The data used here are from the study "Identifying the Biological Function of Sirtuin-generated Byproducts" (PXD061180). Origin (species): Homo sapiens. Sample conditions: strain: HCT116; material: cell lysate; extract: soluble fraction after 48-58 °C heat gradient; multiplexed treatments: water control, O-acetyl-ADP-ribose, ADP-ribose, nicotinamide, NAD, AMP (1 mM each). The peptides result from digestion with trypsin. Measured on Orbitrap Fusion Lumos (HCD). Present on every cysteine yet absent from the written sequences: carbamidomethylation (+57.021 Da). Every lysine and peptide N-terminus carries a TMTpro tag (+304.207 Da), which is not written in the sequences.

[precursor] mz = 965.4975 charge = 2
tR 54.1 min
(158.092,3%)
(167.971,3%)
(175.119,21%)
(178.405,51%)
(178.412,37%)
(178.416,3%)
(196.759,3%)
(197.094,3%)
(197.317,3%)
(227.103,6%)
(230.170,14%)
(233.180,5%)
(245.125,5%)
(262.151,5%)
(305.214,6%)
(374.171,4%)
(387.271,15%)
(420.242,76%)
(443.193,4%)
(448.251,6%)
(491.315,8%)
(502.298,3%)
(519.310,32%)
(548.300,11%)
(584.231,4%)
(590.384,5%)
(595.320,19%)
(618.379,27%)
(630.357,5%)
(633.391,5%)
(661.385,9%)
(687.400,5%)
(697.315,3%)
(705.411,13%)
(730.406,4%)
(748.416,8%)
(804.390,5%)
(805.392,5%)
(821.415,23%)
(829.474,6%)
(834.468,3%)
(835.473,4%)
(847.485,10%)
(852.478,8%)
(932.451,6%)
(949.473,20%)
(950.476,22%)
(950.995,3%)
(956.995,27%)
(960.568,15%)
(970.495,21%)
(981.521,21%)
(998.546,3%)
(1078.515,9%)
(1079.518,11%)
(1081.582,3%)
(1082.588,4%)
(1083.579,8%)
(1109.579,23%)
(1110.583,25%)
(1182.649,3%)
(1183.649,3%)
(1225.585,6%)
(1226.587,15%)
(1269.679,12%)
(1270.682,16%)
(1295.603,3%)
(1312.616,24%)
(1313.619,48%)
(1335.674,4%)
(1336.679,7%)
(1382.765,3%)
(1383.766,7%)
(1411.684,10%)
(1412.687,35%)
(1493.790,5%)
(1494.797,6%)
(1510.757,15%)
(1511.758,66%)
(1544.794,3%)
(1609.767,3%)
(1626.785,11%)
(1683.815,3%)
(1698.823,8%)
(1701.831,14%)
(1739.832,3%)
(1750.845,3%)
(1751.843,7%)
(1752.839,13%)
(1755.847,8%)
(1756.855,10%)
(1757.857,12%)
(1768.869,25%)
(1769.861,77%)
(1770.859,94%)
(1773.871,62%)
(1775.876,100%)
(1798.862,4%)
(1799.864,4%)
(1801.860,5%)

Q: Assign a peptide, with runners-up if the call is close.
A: DVVSFEQPEFSVSR [very strong]

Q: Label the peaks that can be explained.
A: y1+ (175.119), y2+ (262.151), y4+ (448.251), y5+ (595.320), y7+ (821.415), y8+ (949.473), y9+ (1078.515), y10+ (1225.585), y11+ (1312.616), y12+ (1411.684), y13+ (1510.757), b1+ (420.242), b2+ (519.310), b3+ (618.379), b4+ (705.411), b5+ (852.478), b6+ (981.521), b7+ (1109.579), b9+ (1335.674), y1-NH3+ (158.092), y2-NH3+ (245.125), y7-NH3+ (804.390), y8-NH3+ (932.451), b4-H2O+ (687.400), b5-H2O+ (834.468), a2+ (491.315), a3+ (590.384), a7+ (1081.582), internal-PEF (374.171), intact tag (305.214), y7-NH3+ M+1 (805.392), y8+ M+1 (950.476), y9+ M+1 (1079.518), b7+ M+1 (1110.583)
Further peaks fit a co-eluting peptide: DQISVLPNEQDLVR/2 at m/z 965.53, with y3+ (387.271), y4+ (502.298), b2+ (548.300), y5+ (630.357), b3+ (661.385), b4+ (748.416), b5+ (847.485), b6+ (960.568), y8+ (970.495), y9+ (1083.579), y10+ (1182.649), y11+ (1269.679), y12+ (1382.765)